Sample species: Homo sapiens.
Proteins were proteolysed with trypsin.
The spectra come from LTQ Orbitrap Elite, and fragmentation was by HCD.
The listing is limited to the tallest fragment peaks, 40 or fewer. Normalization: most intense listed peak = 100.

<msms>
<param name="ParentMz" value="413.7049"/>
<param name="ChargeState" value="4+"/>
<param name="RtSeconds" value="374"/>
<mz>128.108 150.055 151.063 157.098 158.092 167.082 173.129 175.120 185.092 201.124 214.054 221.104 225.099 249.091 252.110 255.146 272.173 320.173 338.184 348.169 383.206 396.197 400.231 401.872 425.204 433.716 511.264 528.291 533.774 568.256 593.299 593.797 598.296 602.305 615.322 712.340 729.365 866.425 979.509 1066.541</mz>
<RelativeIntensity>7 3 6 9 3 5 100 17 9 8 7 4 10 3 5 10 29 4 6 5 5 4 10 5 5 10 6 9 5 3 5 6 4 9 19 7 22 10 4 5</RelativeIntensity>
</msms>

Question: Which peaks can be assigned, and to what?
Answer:
- y1-NH3+, 158.092
- a2+, 173.129
- y1+, 175.120
- b2+, 201.124
- internal HS, 225.099
- internal TM(ox), 249.091
- internal HN, 252.110
- y2-NH3+, 255.146
- y2+, 272.173
- internal HSI-H2O, 320.173
- internal HSI, 338.184
- y3-NH3+, 383.206
- y3+, 400.231
- y10+++, 401.872
- y7-NH3++, 425.204
- y7++, 433.716
- y4-NH3+, 511.264
- y4+, 528.291
- y9++, 533.774
- b5-H2O+, 568.256
- y10-H2O++, 593.299
- y10-NH3++, 593.797
- y5-NH3+, 598.296
- y10++, 602.305
- y5+, 615.322
- y6-NH3+, 712.340
- y6+, 729.365
- y7+, 866.425
- y8+, 979.509
- y9+, 1066.541

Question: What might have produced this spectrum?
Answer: SLTM(ox)HSIHNSQQPR
P(correct): 0.99
Also possible: nothing close

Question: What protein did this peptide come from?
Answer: Spermatogenesis-associated serine-rich protein 2 (SPATS2, Q86XZ4), residues 190 to 203.

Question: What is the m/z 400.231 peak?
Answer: m/z 400.231 corresponds to y3+, i.e. the last 3 residues (QPR), charge 1+.

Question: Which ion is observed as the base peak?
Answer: Ion: a2+. m/z: 173.129. Corresponds to the first 2 residues (SL), charge 1+, minus CO.